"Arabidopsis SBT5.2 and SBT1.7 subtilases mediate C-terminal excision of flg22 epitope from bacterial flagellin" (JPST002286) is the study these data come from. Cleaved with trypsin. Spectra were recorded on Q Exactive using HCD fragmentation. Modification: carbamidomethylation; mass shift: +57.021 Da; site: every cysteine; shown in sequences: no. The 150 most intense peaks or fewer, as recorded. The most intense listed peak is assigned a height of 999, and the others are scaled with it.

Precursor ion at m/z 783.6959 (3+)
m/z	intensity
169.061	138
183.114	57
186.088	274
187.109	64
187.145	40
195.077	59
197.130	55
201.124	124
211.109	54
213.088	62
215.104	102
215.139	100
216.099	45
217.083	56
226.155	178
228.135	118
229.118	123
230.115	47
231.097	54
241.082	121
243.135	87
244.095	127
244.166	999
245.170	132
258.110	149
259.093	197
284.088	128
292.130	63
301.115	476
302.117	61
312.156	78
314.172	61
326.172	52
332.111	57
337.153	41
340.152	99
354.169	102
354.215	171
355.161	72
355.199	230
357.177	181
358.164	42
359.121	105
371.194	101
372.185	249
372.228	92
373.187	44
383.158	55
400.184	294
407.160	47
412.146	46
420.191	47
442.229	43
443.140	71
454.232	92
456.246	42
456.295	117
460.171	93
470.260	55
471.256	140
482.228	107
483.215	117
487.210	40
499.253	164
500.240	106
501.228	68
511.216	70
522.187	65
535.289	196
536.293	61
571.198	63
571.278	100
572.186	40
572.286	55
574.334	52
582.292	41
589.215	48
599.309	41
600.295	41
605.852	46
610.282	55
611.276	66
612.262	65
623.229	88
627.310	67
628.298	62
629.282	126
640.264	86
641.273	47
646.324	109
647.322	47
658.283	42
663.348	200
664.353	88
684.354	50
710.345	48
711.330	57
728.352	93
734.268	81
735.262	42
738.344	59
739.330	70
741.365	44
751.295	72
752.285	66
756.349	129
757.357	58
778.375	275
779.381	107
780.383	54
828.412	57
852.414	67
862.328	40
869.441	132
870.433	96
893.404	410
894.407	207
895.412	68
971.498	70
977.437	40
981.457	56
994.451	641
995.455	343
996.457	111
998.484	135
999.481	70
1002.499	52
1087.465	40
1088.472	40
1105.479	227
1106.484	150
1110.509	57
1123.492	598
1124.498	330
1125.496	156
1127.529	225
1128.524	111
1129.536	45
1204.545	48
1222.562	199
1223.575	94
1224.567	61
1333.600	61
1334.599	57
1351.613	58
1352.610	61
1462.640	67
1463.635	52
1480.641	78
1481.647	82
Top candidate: GQDVVQEIEEVETDDQYQPK
ID confidence: 0.99
Modified residues: none
Monoisotopic mass: 2348.0656 Da
Mass error: +0.1 ppm
Intensity explained: 79%
Bonds covered: 17 of 19
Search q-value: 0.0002
Measured neutral mass: 2348.066 Da
Peak labels:
169.061: b2-NH3
186.088: b2
187.109: internal DV-CO
201.124: internal EV-CO
211.109: internal EV-H2O
213.088: internal ET-H2O
215.104: internal DV
215.139: internal EI-CO
216.099: internal QD-CO
217.083: internal TD
226.155: y2-H2O
228.135: internal VQ
229.118: internal EV
230.115: internal QE-CO
231.097: internal ET
241.082: internal EE-H2O
243.135: internal EI
244.095: internal QD
244.166: y2
245.170: y2 iso1
258.110: internal QE
259.093: internal EE
284.088: b3-NH3
292.130: internal QY
301.115: b3
302.117: b3 iso1
314.172: internal DVV
332.111: internal TDD
340.152: internal EEV-H2O
354.215: y3-H2O
355.199: y3-NH3
357.177: internal VQE
358.164: internal EEV
359.121: internal DDQ
371.194: internal QEI
372.228: y3
383.158: b4-NH3
400.184: b4
407.160: internal DQY
420.191: internal QYQ
442.229: internal QDVV
456.246: internal VVQE
460.171: internal TDDQ
470.260: internal VQEI
471.256: a5
482.228: b5-NH3
499.253: b5
500.240: internal QEIE
522.187: internal DDQY
535.289: y4
536.293: y4 iso1
610.282: b6-NH3
627.310: b6
646.324: y5-NH3
647.322: y5-NH3 iso1
663.348: y5
664.353: y5 iso1
738.344: b7-H2O
739.330: b7-NH3
756.349: b7
757.357: b7 iso1
778.375: y6
779.381: y6 iso1
780.383: y6 iso2
852.414: b8-NH3
869.441: b8
893.404: y7
894.407: y7 iso1
895.412: y7 iso2
981.457: b9-NH3
994.451: y8
995.455: y8 iso1
996.457: y8 iso2
998.484: b9
999.481: b9 iso1
1105.479: y9-H2O
1106.484: y9-H2O iso1
1110.509: b10-NH3
1123.492: y9
1124.498: y9 iso1
1125.496: y9 iso2
1127.529: b10
1128.524: b10 iso1
1129.536: b10 iso2
1204.545: y10-H2O
1222.562: y10
1223.575: y10 iso1
1224.567: y10 iso2
1333.600: y11-H2O
1334.599: y11-H2O iso1
1351.613: y11
1352.610: y11 iso1
1462.640: y12-H2O
1463.635: y12-H2O iso1
1480.641: y12
1481.647: y12 iso1